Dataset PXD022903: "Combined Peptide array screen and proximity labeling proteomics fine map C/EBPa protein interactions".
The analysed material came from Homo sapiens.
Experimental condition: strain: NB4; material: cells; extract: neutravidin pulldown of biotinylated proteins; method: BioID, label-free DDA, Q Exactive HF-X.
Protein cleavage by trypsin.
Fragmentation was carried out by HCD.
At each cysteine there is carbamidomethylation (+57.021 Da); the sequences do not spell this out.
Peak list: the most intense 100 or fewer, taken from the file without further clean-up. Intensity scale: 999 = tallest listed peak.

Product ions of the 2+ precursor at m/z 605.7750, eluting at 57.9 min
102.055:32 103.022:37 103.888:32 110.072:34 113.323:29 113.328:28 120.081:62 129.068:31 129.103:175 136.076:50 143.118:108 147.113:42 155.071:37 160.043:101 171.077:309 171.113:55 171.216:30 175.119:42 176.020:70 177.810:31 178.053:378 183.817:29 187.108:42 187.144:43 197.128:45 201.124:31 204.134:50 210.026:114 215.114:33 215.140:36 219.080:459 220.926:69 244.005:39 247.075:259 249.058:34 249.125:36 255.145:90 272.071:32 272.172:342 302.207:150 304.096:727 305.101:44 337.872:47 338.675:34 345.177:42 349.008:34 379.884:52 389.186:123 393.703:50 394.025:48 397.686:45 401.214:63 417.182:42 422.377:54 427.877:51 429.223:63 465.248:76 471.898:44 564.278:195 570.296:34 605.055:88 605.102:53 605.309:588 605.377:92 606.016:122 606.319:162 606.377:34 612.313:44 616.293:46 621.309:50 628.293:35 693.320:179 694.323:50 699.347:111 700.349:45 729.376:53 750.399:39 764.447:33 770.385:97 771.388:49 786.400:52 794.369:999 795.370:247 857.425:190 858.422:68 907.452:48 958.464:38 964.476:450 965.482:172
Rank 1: DMGITEYEPR
Conf.: confident
Not ruled out: none found
PTMs: none
Molecular formula: C51H79N13O19S
Calculated mass: 1209.5336 Da
Precursor mass error: +1.5 ppm
Share of listed intensity explained: 51%
Bonds covered: 8 of 9
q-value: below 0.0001
Assigned peaks: [(175.119, "y1"), (272.172, "y2"), (401.214, "y3"), (564.278, "y4"), (693.320, "y5"), (794.369, "y6"), (397.686, "y6++"), (907.452, "y7"), (964.476, "y8"), (247.075, "b2"), (304.096, "b3"), (417.182, "b4"), (255.145, "y2-NH3"), (219.080, "a2"), (389.186, "a4"), (143.118, "internal GI-CO"), (171.113, "internal GI"), (187.144, "internal IT-CO"), (197.128, "internal IT-H2O"), (215.140, "internal IT"), (102.055, "imm. E"), (136.076, "imm. Y"), (305.101, "b3 iso1"), (694.323, "y5 iso1"), (795.370, "y6 iso1"), (965.482, "y8 iso1")]
Probably co-isolated: KTDPSSLGATSASFNFGK (3+, m/z 605.64): y1 147.113, y2 204.134, b3 345.177, y4 465.248, y5 612.313, b6 616.293, y6 699.347, b7 729.376, y7 770.385, b8 786.400, y9 958.464